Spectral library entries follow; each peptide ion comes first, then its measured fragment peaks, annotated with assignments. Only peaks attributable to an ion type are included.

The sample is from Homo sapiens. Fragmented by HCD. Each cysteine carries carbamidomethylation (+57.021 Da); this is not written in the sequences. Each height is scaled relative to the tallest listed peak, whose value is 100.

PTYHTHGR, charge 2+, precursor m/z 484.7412
-----
110.07 <39> (H immonium)
136.08 <30> (Y immonium)
171.11 <38> (a2)
175.12 <26> (y1)
181.10 <42> (b2-H2O)
199.11 <36> (b2)
221.11 <6> (int(HT-H2O))
232.14 <26> (y2)
239.12 <12> (int(HT))
295.15 <12> (y5-H2O²⁺)
301.13 <36> (int(YH))
304.16 <6> (y5²⁺)
344.16 <7> (b3-H2O)
369.20 <45> (y3)
470.25 <100> (y4)
589.30 <8> (y5-H2O)
607.31 <85> (y5)
752.37 <6> (y6-H2O)
770.38 <64> (y6)
871.43 <22> (y7)
-----
ID confidence: almost certain, 99%